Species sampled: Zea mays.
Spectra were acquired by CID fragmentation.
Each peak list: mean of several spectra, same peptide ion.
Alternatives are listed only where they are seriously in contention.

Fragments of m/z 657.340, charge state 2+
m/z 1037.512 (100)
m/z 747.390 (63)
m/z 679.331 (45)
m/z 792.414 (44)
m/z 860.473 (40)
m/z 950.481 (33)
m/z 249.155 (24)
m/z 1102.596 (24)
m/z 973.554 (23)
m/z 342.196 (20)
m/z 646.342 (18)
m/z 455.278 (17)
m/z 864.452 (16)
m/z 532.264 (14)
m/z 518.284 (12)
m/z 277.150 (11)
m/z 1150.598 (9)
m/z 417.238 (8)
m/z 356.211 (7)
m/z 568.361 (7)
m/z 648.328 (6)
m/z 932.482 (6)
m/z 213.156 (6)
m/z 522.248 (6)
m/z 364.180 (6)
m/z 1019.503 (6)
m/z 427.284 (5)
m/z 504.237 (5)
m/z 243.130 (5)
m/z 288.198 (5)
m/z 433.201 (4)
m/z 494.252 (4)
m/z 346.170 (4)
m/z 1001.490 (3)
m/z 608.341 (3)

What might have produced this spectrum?
YLSSALFDELR
Est. probability: 0.99
Also possible: n/a

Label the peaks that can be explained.
m/z 288.198: y2
m/z 417.238: y3
m/z 532.264: y4
m/z 679.331: y5
m/z 792.414: y6
m/z 950.481: y8
m/z 1037.512: y9
m/z 1150.598: y10
m/z 277.150: b2
m/z 364.180: b3
m/z 522.248: b5
m/z 1019.503: y9-H2O
m/z 346.170: b3-H2O
m/z 433.201: b4-H2O
m/z 504.237: b5-H2O
m/z 249.155: a2
m/z 494.252: a5
m/z 648.328: parent-H2O(2+)
m/z 243.130: internal EL